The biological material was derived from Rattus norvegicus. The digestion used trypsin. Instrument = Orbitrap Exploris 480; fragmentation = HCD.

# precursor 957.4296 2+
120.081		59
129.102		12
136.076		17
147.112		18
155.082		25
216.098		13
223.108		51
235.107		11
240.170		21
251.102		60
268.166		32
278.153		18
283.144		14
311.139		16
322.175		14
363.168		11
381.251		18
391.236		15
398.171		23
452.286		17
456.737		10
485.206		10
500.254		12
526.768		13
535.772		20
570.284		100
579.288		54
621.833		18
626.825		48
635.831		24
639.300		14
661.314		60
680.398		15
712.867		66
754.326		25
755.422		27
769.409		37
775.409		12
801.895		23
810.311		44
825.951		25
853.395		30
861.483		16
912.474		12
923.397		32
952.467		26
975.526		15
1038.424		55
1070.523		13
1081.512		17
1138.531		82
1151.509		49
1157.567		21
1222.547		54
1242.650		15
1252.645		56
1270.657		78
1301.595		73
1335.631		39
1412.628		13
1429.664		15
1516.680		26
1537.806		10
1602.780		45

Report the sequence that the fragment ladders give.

Precursor record: m/z 957.4296 | charge 2+ | neutral mass 1912.845 Da.

We read the y series from the C-terminus, starting from water plus a proton (19.018):
y1 147.112: +128.094 = K
y2 278.153: +131.041 = M
y3 391.236: +113.083 = L/I
y5 639.300: +248.064 = a gap that fits C(+45.99) + V, or M(+15.99) + T (order open)
y6 754.326: +115.026 = D
y7 853.395: +99.069 = V
y8 952.467: +99.072 = V
y9 1081.512: +129.045 = E
y10 1138.531: +57.019 = G
y11 1301.595: +163.064 = Y
y12 1429.664: +128.069 = Q
y13 1516.680: +87.016 = S
MH+ - last y ion: 397.17 = a gap that this step does not resolve

b-ion series, N-terminus onward, starting at 1.007 (a proton):
b2 251.102: +250.095 = a gap that fits S + Y (order open)
b3 398.171: +147.069 = F
b4 485.206: +87.035 = S

From these steps alone: <250.095>FSQYGEVVD<248.064>LMK. L stands for leucine or isoleucine, which have the same mass.

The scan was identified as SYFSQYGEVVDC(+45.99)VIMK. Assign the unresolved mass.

The gap of 250.095 is SY, calculated 250.095.
The gap of 248.064 is C(+45.99)V, calculated 248.065.
Its calculated mass is 1912.841 Da, and the precursor gives 1912.845.

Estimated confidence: secure, 99%
Interpreted peaks:
y1: 147.112
y2: 278.153
y3: 391.236
y5: 639.300
y6: 754.326
y7: 853.395
y8: 952.467
y9: 1081.512
y10: 1138.531
y11: 1301.595
y12: 1429.664
y13: 1516.680
b2: 251.102
b3: 398.171
b4: 485.206
y1-H2O: 129.102
y12-NH3: 1412.628
a2: 223.108
FSQ internal: 363.168
F immonium: 120.081
Y immonium: 136.076